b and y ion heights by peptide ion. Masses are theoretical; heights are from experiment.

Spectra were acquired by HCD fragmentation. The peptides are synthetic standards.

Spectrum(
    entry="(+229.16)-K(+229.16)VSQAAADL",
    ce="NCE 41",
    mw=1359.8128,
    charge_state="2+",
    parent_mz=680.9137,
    mz_values=[451.297,486.816,522.334,587.428,615.366,247.129,132.102,901.587,557.853,686.497,773.529,972.624,1043.661],
    intensity_values=[999,749,310,150,140,100,70,70,50,50,50,40,20],
    ion=["b4(2+)","b5(2+)","b6(2+)","b1","b8(2+)","y2","y1","b4","b7(2+)","b2","b3","b5","b6"]
)

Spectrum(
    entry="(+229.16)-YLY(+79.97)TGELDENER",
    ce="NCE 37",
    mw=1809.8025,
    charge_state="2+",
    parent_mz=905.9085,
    mz_values=[547.247,393.234,175.119,506.318,418.204,1036.459,749.347,775.358,1264.570,1062.470,961.422,662.274,850.395,304.162,907.416,1418.583,1149.543,1305.500,904.401,1393.613],
    intensity_values=[999,869,589,509,320,310,280,220,190,160,150,140,140,130,120,120,100,80,50,40],
    ion=["y4","b1","y1","b2","y3","b6","b3","y6","b8","y9","y8","y5","b4","y2","b5","y11","b7","y10","y7","b9"]
)

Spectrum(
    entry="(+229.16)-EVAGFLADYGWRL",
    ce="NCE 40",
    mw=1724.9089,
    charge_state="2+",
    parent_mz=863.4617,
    mz_values=[359.213,694.367,733.408,458.281,586.340,529.318,1032.556,846.492,531.304,917.529,1268.642,1367.711,288.203,880.431,1197.605,809.394,1252.641,474.282,797.914,993.515,1195.620,1140.584],
    intensity_values=[999,909,420,400,350,270,270,170,70,70,70,70,60,60,60,50,50,20,20,20,20,10],
    ion=["b1","y5","b5","b2","b4","b3","b8","b6","y4","b7","y11","y12","y2","y7","y10","y6","b10","y3","b12(2+)","y8","b9","y9"]
)

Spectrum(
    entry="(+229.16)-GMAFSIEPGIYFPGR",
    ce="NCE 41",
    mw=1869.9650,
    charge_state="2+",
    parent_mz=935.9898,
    mz_values=[906.483,418.232,723.370,489.269,287.192,329.193,636.338,965.496,175.119,836.454,476.262,1119.571,639.325,1235.642,1035.526,1148.610,752.409,1382.710,232.140,1232.655,1453.747,1062.549,1584.788],
    intensity_values=[999,809,809,749,679,659,569,569,430,330,240,180,140,100,90,60,50,50,40,40,40,20,10],
    ion=["y8","b2","b5","b3","b1","y3","b4","b7","y1","b6","y4","b9","y5","y11","y9","y10","y6","y12","y2","b10","y13","b8","y14"]
)

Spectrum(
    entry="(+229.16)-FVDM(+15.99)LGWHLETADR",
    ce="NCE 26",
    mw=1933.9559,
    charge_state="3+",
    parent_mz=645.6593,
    mz_values=[616.310,704.357,421.212,880.929,672.852,841.416,175.119,908.475,737.374,591.273,1094.554,738.369,514.251,542.762,462.231,1084.517,787.897,851.453,1027.496,599.304,779.870,823.416],
    intensity_values=[999,949,879,809,689,549,450,400,370,340,290,240,210,200,140,130,120,120,110,50,50,50],
    ion=["b8(2+)","y6","y7(2+)","b13(2+)","b9(2+)","y7","y1","b6","b10(2+)","y5","b7","b4","y8(2+)","y9(2+)","y4","y9","b11(2+)","b5","y8","y10(2+)","y13(2+)","b12(2+)"]
)

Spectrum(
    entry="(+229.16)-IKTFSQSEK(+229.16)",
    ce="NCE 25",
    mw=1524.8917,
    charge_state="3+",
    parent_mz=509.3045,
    mz_values=[592.350,376.276,505.318,807.441,572.397,719.465,471.349,720.409,806.497,404.224,511.298,403.752,360.708,467.782,286.702,360.236,477.758,528.282,934.556,296.679],
    intensity_values=[999,605,473,473,394,342,289,210,158,131,131,105,79,79,53,53,53,53,53,26],
    ion=["y3","y1","y2","y5","b3","b4","b2","y4","b5","y5(2+)","b7(2+)","b5(2+)","y4(2+)","b6(2+)","b3(2+)","b4(2+)","y6(2+)","y7(2+)","b6","y3(2+)"]
)

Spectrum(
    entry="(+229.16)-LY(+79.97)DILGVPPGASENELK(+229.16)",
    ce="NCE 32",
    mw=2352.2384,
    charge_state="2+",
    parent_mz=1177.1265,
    mz_values=[1270.684,1083.569,984.500,701.311,376.276,927.479,814.395,343.254,489.360,1173.631,1076.578,635.846,1426.774,732.445,948.520,1539.858,586.284,618.402,1369.752,861.488,1652.942],
    intensity_values=[999,609,410,380,250,190,180,140,110,100,90,80,70,60,60,50,30,30,30,20,20],
    ion=["y10","b7","b6","b3","y1","b5","b4","b1","y2","y9","y8","y10(2+)","y12","y4","y6","y13","b2","y3","y11","y5","y14"]
)